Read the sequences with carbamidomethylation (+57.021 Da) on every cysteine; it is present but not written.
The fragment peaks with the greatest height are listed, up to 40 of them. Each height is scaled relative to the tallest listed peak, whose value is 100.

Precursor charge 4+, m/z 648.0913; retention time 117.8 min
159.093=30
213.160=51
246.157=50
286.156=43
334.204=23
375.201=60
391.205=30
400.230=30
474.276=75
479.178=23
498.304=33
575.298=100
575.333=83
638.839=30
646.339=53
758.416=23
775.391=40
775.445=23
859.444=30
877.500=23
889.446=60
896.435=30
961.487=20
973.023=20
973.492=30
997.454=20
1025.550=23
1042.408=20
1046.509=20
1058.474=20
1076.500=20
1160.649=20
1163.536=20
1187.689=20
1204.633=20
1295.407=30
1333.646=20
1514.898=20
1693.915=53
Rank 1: VIVWLGLDKYQQAWNEATVEAR - high
Modified residues: none; Precursor mass error: -1.0 ppm; Explained intensity: 38%; Bond coverage: 9 of 21; Source protein: Myoferlin (D915_000973, A0A4E0RXP6); Protein positions: 326-347; Organism: Fasciola hepatica; Measured neutral mass: 2588.336 Da
Interpreted peaks:
246.157,y2+ +AR
375.201,y3+ +E
474.276,y4+ +V
775.391,y7+ +EAT
889.446,y8+ +N
961.487,y16++
1046.509,y18++ +LG
213.160,b2+ +VI
498.304,b4+ +VW
1187.689,b10+
1058.474,y9-NH3+
896.435,y15-NH3++
159.093,imm. W

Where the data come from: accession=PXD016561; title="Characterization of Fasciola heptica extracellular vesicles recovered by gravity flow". Species: Fasciola hepatica. The study characterises the protein cargo of extracellular vesicles released in vitro by adult Fasciola hepatica and isolated by a gravity flow dialysis method, comparing it with vesicles from differential centrifugation, and tests their immunomodulatory effects on murine dendritic cells. The deposited data are a shotgun proteomics identification of the gravity-flow vesicles. Sample details: material: extracellular vesicles from excretory-secretory products; time: adult stage, 5 h culture; extract: gravity flow dialysis isolation. Peptides were produced with trypsin as the protease.